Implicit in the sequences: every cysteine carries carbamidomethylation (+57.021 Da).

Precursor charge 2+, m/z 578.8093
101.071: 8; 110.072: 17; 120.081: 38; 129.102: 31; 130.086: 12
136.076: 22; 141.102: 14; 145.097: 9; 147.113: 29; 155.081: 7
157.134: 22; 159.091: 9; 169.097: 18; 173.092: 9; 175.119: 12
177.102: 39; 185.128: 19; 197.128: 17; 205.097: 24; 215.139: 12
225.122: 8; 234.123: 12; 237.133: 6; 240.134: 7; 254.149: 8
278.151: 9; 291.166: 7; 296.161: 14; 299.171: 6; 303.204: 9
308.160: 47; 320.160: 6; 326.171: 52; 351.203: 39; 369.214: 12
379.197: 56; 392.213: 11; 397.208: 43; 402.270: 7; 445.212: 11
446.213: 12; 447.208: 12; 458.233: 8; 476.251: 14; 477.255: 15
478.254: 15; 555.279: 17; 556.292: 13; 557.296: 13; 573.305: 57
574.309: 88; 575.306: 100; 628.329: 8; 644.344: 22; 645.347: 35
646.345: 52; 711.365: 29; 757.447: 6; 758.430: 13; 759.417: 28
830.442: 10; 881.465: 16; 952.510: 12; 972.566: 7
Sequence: GFAGLGVYSGTK
Conf.: 90%
PTMs: none; Elemental formula: C53H81N13O16; Error: +10.0 ppm; Matched intensity: 21%; Bond coverage: 6 of 11; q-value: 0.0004; Protein: NADP-dependent 3-hydroxy acid dehydrogenase YdfG (DPMN_116537, A0A9D4QUU4); Residues: 152-163
Peaks accounted for:
m/z 147.113: y1
m/z 392.213: y4
m/z 555.279: y5
m/z 711.365: y7
m/z 881.465: y9
m/z 952.510: y10
m/z 205.097: b2
m/z 129.102: y1-H2O
m/z 130.086: y1-NH3
m/z 177.102: a2
m/z 120.081: imm(F)
m/z 136.076: imm(Y)

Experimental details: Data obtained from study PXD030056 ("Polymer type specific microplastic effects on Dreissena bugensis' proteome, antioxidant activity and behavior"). The origin of the sample is Dreissena rostriformis bugensis. Recorded for this sample: material: digestive gland. Protease: trypsin. Instrument for these spectra: Q Exactive HF-X.